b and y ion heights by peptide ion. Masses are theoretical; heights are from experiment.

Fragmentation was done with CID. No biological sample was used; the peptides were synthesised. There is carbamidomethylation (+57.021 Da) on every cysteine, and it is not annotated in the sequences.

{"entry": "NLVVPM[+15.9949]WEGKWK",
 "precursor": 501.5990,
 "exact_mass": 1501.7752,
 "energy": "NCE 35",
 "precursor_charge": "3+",
 "x": [228.134, 327.203, 490.737, 539.263, 588.797, 638.331, 694.873],
 "i": [7, 4, 11, 3, 12, 100, 1],
 "annotation": ["b2", "b3", "y7++", "y8++", "y9++", "y10++", "y11++"]}

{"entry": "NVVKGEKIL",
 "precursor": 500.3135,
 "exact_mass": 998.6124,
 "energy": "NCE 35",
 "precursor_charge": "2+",
 "x": [214.119, 245.186, 251.665, 280.176, 313.187, 314.177, 344.224, 373.281, 378.224, 393.758, 434.766, 441.282, 443.292, 559.345, 627.346, 687.440, 755.441, 786.508, 868.525, 885.577],
 "i": [25, 17, 2, 2, 22, 7, 8, 7, 5, 21, 80, 6, 44, 27, 19, 36, 47, 100, 10, 2],
 "annotation": ["b2", "y2", "y4++", "y5++", "b3", "b6++", "y6++", "y3", "b7++", "y7++", "b8++", "b4", "y8++", "y5", "b6", "y6", "b7", "y7", "b8", "y8"]}

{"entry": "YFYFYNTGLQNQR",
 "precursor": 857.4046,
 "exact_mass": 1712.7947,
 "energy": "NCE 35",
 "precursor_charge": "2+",
 "x": [303.178, 311.139, 417.220, 465.741, 474.202, 545.279, 547.273, 621.271, 658.363, 702.339, 715.385, 775.873, 784.334, 816.432, 898.377, 930.475, 999.425, 1056.446, 1093.538, 1169.530, 1240.607, 1297.589, 1403.670, 1411.632, 1539.690],
 "i": [8, 31, 46, 1, 53, 73, 5, 34, 26, 84, 100, 5, 42, 70, 17, 99, 24, 5, 93, 21, 73, 26, 22, 10, 9],
 "annotation": ["y2", "b2", "y3", "y8++", "b3", "y4", "y9++", "b4", "y5", "y11++", "y6", "y12++", "b5", "y7", "b6", "y8", "b7", "b8", "y9", "b9", "y10", "b10", "y11", "b11", "b12"]}

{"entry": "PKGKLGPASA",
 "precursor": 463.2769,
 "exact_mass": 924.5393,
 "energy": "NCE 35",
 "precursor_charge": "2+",
 "x": [177.087, 226.155, 283.176, 339.719, 345.177, 375.237, 402.198, 411.271, 414.751, 418.753, 515.282, 524.355, 581.377, 643.377, 700.399, 749.467, 828.494],
 "i": [3, 26, 1, 2, 5, 20, 10, 27, 34, 30, 6, 7, 5, 2, 100, 6, 10],
 "annotation": ["y2", "b2", "b3", "b7++", "y4", "b8++", "y5", "b4", "y9++", "b9++", "y6", "b5", "b6", "y7", "y8", "b8", "y9"]}

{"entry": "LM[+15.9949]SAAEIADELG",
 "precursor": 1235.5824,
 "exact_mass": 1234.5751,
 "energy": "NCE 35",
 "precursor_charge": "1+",
 "x": [617.314, 619.276, 732.360, 746.357, 803.397, 817.394, 888.431, 918.424, 975.463, 1047.466, 1160.550],
 "i": [2, 7, 16, 4, 9, 3, 2, 21, 3, 69, 100],
 "annotation": ["y6", "b6", "b7", "y7", "b8", "y8", "y9", "b9", "y10", "b10", "b11"]}

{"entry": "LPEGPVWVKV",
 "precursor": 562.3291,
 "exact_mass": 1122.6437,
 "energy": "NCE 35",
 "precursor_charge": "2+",
 "x": [211.144, 246.181, 340.187, 345.250, 397.208, 457.261, 494.261, 503.790, 505.787, 531.329, 593.329, 630.397, 727.450, 779.409, 784.472, 878.477, 913.514, 1006.572, 1010.567],
 "i": [4, 12, 5, 5, 5, 4, 3, 7, 100, 21, 5, 46, 7, 9, 17, 33, 17, 4, 5],
 "annotation": ["b2", "y2", "b3", "y3", "b4", "y8++", "b5", "b9++", "y9++", "y4", "b6", "y5", "y6", "b7", "y7", "b8", "y8", "b9", "y9"]}

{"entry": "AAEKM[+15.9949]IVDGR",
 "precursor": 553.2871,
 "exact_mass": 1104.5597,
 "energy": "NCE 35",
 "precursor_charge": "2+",
 "x": [232.140, 272.124, 330.673, 347.167, 380.207, 400.219, 417.729, 437.721, 446.236, 466.231, 482.250, 517.769, 547.254, 559.320, 660.339, 706.355, 759.407, 834.450, 874.434, 963.493],
 "i": [84, 4, 1, 12, 1, 5, 21, 4, 16, 6, 52, 28, 2, 15, 9, 38, 9, 5, 100, 3],
 "annotation": ["y2", "b3", "b6++", "y3", "b7++", "b4", "y7++", "b8++", "y4", "b9++", "y8++", "y9++", "b5", "y5", "b6", "y6", "b7", "y7", "b8", "y8"]}

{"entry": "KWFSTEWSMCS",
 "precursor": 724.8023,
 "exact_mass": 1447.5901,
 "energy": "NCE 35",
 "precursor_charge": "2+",
 "x": [266.081, 315.182, 397.121, 462.250, 484.153, 526.745, 549.282, 592.266, 650.330, 670.232, 672.281, 779.372, 799.275, 900.323, 965.452, 987.355, 1052.484, 1134.423, 1183.524, 1320.502],
 "i": [38, 6, 16, 20, 33, 1, 9, 8, 22, 99, 96, 51, 15, 9, 100, 21, 32, 11, 87, 2],
 "annotation": ["y2", "b2", "y3", "b3", "y4", "b8++", "b4", "b9++", "b5", "y5", "b10++", "b6", "y6", "y7", "b7", "y8", "b8", "y9", "b9", "y10"]}

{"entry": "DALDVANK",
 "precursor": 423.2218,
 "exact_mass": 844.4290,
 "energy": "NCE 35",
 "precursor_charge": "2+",
 "x": [147.113, 187.071, 261.156, 300.155, 330.190, 332.193, 365.708, 415.182, 431.261, 514.251, 546.288, 585.288, 659.372, 699.331],
 "i": [2, 48, 7, 36, 15, 21, 8, 45, 15, 16, 96, 6, 100, 3],
 "annotation": ["y1", "b2", "y2", "b3", "y6++", "y3", "y7++", "b4", "y4", "b5", "y5", "b6", "y6", "b7"]}

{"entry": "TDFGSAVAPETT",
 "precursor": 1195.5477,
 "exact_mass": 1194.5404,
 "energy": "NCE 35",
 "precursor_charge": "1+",
 "x": [447.209, 518.246, 579.241, 617.314, 678.309, 688.351, 749.346, 775.383, 832.405, 846.399, 975.442, 979.473, 1076.490, 1094.500],
 "i": [5, 13, 1, 3, 7, 3, 30, 10, 4, 10, 53, 6, 100, 3],
 "annotation": ["y4", "y5", "b6", "y6", "b7", "y7", "b8", "y8", "y9", "b9", "b10", "y10", "b11", "y11"]}

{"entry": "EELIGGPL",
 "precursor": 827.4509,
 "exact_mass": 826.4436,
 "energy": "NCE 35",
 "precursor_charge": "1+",
 "x": [259.092, 286.176, 343.198, 372.177, 456.282, 485.261, 542.282, 569.366, 599.304, 696.356, 698.408],
 "i": [7, 10, 28, 34, 65, 34, 30, 40, 100, 37, 2],
 "annotation": ["b2", "y3", "y4", "b3", "y5", "b4", "b5", "y6", "b6", "b7", "y7"]}

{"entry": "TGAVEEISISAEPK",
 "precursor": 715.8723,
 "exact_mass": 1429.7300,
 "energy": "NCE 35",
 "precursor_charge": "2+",
 "x": [230.114, 244.166, 329.182, 373.208, 422.742, 444.245, 458.225, 487.264, 531.277, 551.785, 587.267, 601.319, 636.838, 644.361, 665.348, 700.351, 731.393, 787.383, 844.477, 900.467, 973.520, 987.499, 1058.536, 1102.563, 1187.579, 1201.631, 1272.668, 1284.632],
 "i": [13, 34, 15, 19, 1, 25, 13, 1, 87, 4, 21, 12, 3, 38, 2, 39, 100, 15, 60, 16, 65, 12, 6, 100, 35, 18, 1, 3],
 "annotation": ["b3", "y2", "b4", "y3", "y8++", "y4", "b5", "y9++", "y5", "y10++", "b6", "y11++", "y12++", "y6", "y13++", "b7", "y7", "b8", "y8", "b9", "y9", "b10", "b11", "y10", "b12", "y11", "y12", "b13"]}

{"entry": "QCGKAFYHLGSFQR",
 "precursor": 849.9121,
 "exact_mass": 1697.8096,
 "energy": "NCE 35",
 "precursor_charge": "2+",
 "x": [289.096, 303.178, 346.118, 422.725, 428.195, 450.246, 474.213, 504.257, 537.278, 545.250, 553.266, 577.791, 594.299, 613.309, 625.293, 677.357, 692.318, 698.827, 705.867, 707.383, 762.856, 785.883, 844.442, 992.441, 1007.506, 1105.525, 1154.574, 1162.546, 1225.611, 1249.578, 1353.706, 1396.647, 1410.728, 1524.705],
 "i": [6, 5, 6, 2, 2, 8, 6, 2, 17, 4, 3, 2, 100, 16, 2, 12, 18, 4, 26, 69, 5, 16, 74, 3, 73, 12, 54, 3, 63, 5, 1, 2, 9, 10],
 "annotation": ["b2", "y2", "b3", "y7++", "b7++", "y3", "b4", "y8++", "y4", "b5", "b9++", "y9++", "y5", "y10++", "b11++", "y11++", "b6", "b12++", "y12++", "y6", "b13++", "y13++", "y7", "b8", "y8", "b9", "y9", "b10", "y10", "b11", "y11", "b12", "y12", "b13"]}

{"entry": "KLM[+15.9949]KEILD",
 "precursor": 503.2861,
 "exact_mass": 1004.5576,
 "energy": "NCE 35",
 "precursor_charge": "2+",
 "x": [242.186, 247.129, 380.225, 382.697, 389.222, 436.767, 439.239, 489.255, 517.317, 617.350, 646.359, 759.443, 764.386, 872.527, 877.470],
 "i": [5, 24, 22, 2, 22, 100, 3, 3, 7, 9, 9, 40, 14, 3, 26],
 "annotation": ["b2", "y2", "b6++", "y6++", "b3", "b7++", "y7++", "y4", "b4", "y5", "b5", "b6", "y6", "b7", "y7"]}